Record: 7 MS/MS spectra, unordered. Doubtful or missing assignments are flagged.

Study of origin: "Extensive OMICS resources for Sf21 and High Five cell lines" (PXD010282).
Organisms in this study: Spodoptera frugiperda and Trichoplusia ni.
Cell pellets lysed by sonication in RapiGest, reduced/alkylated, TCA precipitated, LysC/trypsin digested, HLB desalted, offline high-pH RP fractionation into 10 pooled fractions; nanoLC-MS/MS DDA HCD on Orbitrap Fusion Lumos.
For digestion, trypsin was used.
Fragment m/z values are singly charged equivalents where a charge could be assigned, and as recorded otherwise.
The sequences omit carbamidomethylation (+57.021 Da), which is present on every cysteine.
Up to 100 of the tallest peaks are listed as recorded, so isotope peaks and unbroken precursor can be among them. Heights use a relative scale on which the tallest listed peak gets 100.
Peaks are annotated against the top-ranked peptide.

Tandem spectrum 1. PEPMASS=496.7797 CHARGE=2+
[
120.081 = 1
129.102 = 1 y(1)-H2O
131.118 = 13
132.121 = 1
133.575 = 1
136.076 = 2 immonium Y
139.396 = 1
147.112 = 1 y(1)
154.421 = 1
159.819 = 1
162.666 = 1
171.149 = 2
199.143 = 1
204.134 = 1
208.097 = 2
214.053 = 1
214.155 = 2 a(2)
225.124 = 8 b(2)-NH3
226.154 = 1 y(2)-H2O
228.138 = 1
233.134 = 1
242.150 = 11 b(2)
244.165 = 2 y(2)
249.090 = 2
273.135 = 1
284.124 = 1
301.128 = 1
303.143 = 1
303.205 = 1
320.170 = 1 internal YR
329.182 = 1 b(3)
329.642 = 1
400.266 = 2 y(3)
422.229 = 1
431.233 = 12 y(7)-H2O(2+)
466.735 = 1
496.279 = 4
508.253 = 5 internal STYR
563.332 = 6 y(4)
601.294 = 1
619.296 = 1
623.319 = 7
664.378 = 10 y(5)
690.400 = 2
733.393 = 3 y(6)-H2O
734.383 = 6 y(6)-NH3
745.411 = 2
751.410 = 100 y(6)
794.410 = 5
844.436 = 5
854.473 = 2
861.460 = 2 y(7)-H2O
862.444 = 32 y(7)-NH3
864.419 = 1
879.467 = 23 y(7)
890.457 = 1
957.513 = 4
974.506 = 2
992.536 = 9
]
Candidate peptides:
1) IQSTYRPK - almost certain, 99%
Elemental formula: C44H73N13O13
Residues the ladder does not order: none

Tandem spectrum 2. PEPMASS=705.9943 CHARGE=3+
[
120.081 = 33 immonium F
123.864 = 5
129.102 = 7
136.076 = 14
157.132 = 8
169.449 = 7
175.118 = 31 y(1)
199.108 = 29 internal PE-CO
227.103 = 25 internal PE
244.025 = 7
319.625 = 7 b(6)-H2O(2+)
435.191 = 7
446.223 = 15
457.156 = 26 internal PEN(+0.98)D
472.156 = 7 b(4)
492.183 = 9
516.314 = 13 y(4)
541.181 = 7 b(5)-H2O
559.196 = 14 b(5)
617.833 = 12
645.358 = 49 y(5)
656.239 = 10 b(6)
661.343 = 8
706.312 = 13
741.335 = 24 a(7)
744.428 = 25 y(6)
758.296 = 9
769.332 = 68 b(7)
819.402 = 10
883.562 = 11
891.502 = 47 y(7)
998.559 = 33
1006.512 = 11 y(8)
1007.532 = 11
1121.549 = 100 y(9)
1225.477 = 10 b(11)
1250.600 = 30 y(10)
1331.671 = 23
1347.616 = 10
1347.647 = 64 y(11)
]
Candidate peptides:
1) SSHCSPLPEN(+0.98)DFVEIIDR - almost certain, 98%
Elemental formula: C90H138N24O33S
From protein: Protein ABHD16A isoform X1 (LOC113499751, A0A7E5W6I0)
Residues the ladder does not order: S1-C4, I15-D17

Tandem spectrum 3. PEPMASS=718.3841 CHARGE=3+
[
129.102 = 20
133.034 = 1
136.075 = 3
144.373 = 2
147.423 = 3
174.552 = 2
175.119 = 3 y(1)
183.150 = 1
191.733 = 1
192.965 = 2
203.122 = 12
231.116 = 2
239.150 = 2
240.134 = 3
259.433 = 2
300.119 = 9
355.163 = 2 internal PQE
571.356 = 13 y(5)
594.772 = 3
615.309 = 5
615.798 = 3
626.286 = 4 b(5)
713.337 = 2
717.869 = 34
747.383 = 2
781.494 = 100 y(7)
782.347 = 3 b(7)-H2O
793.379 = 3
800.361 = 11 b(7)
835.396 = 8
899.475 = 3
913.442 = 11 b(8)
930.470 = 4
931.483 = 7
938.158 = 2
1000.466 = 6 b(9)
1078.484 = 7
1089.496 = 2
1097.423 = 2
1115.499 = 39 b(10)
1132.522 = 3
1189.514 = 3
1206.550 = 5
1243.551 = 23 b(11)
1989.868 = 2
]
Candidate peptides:
1) RPQEDSSLSDQKPLPVLSR with an M+1 precursor - almost certain, 99%
Elemental formula: C91H154N28O32
From protein: Bromodomain adjacent to zinc finger domain protein 2B-like isoform X1 (LOC113504252, A0A7E5WPI5)
Residues the ladder does not order: R1-D5, P13-L14, P15-S18

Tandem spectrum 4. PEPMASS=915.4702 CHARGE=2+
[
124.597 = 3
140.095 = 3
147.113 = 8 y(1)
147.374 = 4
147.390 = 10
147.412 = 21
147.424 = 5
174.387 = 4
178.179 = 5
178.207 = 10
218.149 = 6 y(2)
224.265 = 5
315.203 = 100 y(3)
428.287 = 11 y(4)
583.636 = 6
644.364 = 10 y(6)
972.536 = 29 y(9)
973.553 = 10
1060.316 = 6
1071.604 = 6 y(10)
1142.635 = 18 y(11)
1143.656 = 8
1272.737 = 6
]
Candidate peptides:
1) LSENNEAVNTISEIPAK with an M+1 precursor - almost certain, 99%
Elemental formula: C77H129N21O30
From protein: Proton-coupled folate transporter-like (LOC113495055, A0A7E5VMC6)
Residues the ladder does not order: L1-E6, N9-I11, S12-E13

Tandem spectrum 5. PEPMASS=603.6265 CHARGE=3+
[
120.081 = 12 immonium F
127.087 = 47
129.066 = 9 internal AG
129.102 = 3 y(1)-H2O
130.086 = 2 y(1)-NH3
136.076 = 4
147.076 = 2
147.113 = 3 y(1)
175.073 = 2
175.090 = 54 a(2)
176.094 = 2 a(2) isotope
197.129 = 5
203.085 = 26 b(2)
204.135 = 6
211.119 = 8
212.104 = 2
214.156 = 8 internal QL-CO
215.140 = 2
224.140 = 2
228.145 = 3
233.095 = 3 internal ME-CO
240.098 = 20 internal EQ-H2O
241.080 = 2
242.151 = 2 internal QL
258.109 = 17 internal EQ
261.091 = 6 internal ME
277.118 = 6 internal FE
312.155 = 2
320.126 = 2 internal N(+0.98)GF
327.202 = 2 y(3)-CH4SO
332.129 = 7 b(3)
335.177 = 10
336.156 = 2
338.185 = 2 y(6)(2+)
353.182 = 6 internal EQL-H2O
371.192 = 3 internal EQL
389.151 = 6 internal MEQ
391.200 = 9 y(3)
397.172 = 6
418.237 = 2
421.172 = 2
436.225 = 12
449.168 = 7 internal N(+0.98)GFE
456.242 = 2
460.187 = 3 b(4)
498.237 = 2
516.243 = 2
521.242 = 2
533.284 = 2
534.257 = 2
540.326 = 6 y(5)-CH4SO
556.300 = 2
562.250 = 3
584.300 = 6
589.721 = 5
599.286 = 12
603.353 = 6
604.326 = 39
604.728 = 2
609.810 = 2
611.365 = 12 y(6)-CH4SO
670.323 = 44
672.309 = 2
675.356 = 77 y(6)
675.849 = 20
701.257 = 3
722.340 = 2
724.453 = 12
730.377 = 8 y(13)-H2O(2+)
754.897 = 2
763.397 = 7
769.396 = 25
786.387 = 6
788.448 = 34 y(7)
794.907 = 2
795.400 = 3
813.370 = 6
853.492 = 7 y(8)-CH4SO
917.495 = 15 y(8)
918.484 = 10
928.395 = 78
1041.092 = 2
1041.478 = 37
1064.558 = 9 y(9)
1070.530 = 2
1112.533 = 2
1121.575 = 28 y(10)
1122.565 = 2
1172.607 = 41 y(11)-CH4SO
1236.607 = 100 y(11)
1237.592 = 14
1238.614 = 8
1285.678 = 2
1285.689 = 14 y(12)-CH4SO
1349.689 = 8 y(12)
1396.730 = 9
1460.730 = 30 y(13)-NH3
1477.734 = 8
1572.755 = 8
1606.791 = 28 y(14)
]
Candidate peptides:
1) AMEQLN(+0.98)GFELAGRPM(+15.99)K - highly likely, 95%
Elemental formula: C77H125N21O25S2
Residues the ladder does not order: A1-M2, A11-R13, P14-M15

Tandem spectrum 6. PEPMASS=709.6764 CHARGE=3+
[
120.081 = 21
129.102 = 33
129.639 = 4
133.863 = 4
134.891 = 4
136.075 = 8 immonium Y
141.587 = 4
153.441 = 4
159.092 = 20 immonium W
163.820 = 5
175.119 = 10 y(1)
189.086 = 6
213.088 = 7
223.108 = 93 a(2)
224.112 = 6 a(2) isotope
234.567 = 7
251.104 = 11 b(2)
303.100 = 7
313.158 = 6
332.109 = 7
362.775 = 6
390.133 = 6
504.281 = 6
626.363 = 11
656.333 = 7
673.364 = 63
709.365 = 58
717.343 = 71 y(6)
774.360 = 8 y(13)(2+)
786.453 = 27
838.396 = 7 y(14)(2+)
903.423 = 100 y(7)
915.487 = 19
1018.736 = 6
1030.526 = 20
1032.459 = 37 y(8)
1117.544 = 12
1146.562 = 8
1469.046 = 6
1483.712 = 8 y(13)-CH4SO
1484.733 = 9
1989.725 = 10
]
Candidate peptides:
1) SYSLKPGTM(+15.99)IEWGNNWAR with an M+1 precursor - about even, 60%
2) SYSLKP(+15.99)GTMIEWGNNWAR with an M+1 precursor - less likely, 30%

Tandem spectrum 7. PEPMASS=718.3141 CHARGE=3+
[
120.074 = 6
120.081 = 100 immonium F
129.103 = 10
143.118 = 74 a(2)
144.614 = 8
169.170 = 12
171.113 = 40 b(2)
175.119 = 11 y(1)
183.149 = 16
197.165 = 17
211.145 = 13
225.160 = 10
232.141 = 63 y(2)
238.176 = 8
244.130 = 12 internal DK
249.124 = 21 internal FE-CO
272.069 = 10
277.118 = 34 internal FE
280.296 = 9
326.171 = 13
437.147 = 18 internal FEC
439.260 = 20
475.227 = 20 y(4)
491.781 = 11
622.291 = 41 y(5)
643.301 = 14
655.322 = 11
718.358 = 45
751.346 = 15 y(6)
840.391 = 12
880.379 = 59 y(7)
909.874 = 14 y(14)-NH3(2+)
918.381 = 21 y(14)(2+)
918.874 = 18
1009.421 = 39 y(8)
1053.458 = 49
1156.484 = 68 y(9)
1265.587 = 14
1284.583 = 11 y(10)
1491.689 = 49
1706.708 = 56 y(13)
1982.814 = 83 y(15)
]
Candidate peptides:
1) AVFECFDKFEEEFQN(+0.98)GR - almost certain, 99%
Elemental formula: C96H133N23O32S
From protein: Inner centromere protein A isoform X1 (LOC113502905, A0A7E5WIE1)
Residues the ladder does not order: A1-V2, C5-D7, Q14-N15